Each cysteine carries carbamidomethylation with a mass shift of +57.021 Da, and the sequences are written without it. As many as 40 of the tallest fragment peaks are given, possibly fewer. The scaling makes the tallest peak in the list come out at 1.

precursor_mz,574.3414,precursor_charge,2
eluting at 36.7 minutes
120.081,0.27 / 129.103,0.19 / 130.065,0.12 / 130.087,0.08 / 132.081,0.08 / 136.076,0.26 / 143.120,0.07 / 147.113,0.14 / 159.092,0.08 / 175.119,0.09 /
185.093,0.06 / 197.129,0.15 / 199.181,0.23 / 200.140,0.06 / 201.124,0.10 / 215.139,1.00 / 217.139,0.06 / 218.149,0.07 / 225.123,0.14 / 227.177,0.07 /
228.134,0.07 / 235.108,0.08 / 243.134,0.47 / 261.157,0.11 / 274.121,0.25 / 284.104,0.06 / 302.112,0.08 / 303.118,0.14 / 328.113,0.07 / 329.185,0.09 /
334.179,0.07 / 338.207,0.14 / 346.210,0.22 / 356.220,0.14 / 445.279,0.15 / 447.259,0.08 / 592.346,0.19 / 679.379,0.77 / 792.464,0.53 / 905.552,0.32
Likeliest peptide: ELLLSFVQAK
Estimated confidence: very high, 99%
Modifications: none | Chemical formula: C54H90N12O15 | Error: +2.9 ppm | Share of listed intensity explained: 77% | Bond coverage: 8 of 9 | Observed mass: 1146.668 Da
What each peak is:
imm(F): 120.08
y1-18: 129.10
y1-17: 130.09
y1: 147.11
int LL-28: 199.18
y2-18: 200.14
y2-17: 201.12
a2: 215.14
y2: 218.15
b2-18: 225.12
int LL: 227.18
int VQ: 228.13
int SF: 235.11
b2: 243.13
y3-17: 329.19
int SFV: 334.18
b3-18: 338.21
y3: 346.21
b3: 356.22
y4: 445.28
int LSFV: 447.26
y5: 592.35
y6: 679.38
y7: 792.46
y8: 905.55

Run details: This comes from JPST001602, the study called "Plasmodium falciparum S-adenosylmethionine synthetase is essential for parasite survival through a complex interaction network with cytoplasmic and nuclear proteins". The proteins were cleaved with trypsin. How were the ions fragmented? By HCD.